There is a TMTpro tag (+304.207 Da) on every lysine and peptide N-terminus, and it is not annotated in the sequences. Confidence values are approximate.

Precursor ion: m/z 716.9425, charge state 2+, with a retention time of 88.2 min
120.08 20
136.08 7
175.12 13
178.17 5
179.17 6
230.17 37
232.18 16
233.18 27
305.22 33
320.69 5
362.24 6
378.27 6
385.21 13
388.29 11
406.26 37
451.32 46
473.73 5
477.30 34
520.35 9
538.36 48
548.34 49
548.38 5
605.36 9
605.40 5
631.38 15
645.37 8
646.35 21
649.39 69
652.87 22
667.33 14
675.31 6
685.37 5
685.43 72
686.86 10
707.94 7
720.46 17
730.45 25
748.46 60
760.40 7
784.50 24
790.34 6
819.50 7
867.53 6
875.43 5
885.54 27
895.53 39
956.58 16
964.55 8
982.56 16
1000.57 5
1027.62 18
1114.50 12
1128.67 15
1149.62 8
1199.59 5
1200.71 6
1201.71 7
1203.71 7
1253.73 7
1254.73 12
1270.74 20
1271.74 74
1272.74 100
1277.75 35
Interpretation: TAATVFSK (high)
Molecular formula: C53[13C]14H111N11[15N]4O18
Theoretical neutral mass: 1431.8583 Da
Precursor error: +8.5 ppm
Explained intensity: 54%
Cleavages seen: 7 of 7
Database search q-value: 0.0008
From protein: Hyccin (Hycc1, Q6P9N1)
Location: 445-452
Taxon: Mus musculus
Precursor neutral mass: 1431.870 Da
Explained peaks:
mz,ion
120.08,F immonium
305.22,intact tag
378.27,a1
406.26,b1
451.32,y1
477.30,b2
520.35,a3
538.36,y2
548.34,b3
631.38,b4-H2O
649.39,b4
685.43,y3
707.94,p-H2O^2
720.46,a5
730.45,b5-H2O
748.46,b5
784.50,y4
867.53,y5-H2O
885.54,y5
895.53,b6
956.58,y6
964.55,b7-H2O
982.56,b7
1027.62,y7

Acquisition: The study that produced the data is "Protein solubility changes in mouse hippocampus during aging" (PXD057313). The sample was obtained from Mus musculus. Hippocampal tissue fractions run on short gels, in-gel trypsin digestion, TMT18-plex labelling, pooled, basic pH RP fractionation, nano C18 90 min gradient LC-MS/MS on Orbitrap Exploris 480, data-dependent HCD. Sample details: run type: fraction series; material: hippocampus; fraction: 11. Protease used: trypsin. The mass spectrometer used was Orbitrap Exploris 480, with HCD as the fragmentation method.